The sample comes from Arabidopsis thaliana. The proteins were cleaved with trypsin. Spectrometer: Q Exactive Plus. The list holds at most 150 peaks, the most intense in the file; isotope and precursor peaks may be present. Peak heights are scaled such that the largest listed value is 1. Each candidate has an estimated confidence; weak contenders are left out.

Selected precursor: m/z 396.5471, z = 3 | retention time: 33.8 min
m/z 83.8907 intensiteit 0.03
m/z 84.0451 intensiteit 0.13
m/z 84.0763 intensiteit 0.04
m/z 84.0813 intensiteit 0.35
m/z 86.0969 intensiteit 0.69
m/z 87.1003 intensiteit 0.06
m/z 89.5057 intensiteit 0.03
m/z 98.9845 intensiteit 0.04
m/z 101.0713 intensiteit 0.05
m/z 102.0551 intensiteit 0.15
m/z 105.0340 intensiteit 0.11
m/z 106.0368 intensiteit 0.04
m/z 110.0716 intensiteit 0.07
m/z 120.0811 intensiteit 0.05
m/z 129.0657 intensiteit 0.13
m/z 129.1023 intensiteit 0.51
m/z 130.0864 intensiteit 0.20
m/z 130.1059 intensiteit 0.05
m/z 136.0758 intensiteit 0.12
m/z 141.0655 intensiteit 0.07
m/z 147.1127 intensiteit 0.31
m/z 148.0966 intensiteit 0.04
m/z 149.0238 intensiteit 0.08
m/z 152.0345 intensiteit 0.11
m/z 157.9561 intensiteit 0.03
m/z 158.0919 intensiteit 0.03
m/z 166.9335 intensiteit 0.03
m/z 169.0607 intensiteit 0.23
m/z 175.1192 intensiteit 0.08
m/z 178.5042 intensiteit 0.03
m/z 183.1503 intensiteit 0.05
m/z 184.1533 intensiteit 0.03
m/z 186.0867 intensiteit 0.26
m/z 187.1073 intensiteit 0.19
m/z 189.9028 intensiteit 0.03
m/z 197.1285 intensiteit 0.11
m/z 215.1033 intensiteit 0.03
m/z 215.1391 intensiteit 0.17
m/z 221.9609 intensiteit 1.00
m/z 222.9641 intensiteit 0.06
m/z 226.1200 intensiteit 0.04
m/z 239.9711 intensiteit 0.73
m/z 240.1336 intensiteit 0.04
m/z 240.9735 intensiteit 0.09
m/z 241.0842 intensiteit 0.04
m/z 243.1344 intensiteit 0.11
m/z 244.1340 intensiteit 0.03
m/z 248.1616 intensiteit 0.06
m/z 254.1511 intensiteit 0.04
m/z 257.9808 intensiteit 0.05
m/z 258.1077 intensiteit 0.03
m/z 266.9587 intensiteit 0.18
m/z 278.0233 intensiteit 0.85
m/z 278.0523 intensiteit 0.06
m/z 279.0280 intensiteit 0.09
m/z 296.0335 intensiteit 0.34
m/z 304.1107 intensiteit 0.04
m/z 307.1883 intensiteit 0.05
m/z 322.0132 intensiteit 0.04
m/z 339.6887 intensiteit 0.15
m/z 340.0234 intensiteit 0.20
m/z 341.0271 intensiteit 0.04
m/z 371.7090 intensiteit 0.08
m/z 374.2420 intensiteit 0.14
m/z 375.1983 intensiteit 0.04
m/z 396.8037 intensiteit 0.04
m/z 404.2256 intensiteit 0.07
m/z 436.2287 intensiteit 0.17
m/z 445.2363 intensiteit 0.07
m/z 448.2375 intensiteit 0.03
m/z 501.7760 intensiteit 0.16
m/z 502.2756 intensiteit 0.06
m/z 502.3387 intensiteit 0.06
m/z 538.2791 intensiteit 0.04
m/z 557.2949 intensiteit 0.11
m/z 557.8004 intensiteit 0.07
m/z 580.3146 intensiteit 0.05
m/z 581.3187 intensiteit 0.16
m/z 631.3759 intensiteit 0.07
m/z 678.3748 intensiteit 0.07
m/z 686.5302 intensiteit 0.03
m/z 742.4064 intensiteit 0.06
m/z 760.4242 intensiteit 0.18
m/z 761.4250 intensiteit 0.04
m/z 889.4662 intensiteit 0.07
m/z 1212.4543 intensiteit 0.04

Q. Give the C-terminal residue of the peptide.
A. K, lysine.

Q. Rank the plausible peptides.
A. GQLEEEKGGIK [99%]

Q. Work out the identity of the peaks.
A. 84.0451 (imm(E-18)), 84.0813 (imm(K-17)), 86.0969 (imm(L/I)), 87.1003 (imm(L/I) 13C), 101.0713 (imm(Q)), 102.0551 (imm(E)), 129.1023 (y1-18), 130.0864 (y1-17), 130.1059 (y1-18 13C), 147.1127 (y1), 158.0919 (a2), 169.0607 (b2-17), 186.0867 (b2), 307.1883 (y6-18^2), 371.7090 (y7-18^2), 374.2420 (y4), 436.2287 (y8-18^2), 445.2363 (y8^2), 501.7760 (y9^2), 502.2756 (y9^2 13C), 502.3387 (y5), 557.2949 (y10-17^2), 557.8004 (y10-17^2 13C), 631.3759 (y6), 742.4064 (y7-18), 760.4242 (y7), 761.4250 (y7 13C), 889.4662 (y8)

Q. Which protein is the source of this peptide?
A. Monodehydroascorbate reductase 3 (MDAR3, Q9SR59), residues 272 to 282; number of other genes with the same peptide: 1.

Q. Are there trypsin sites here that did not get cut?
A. Total missed: 1 (after K7).

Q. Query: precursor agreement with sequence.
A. That is an error of +0.1 ppm, since the calculated m/z is 396.5471.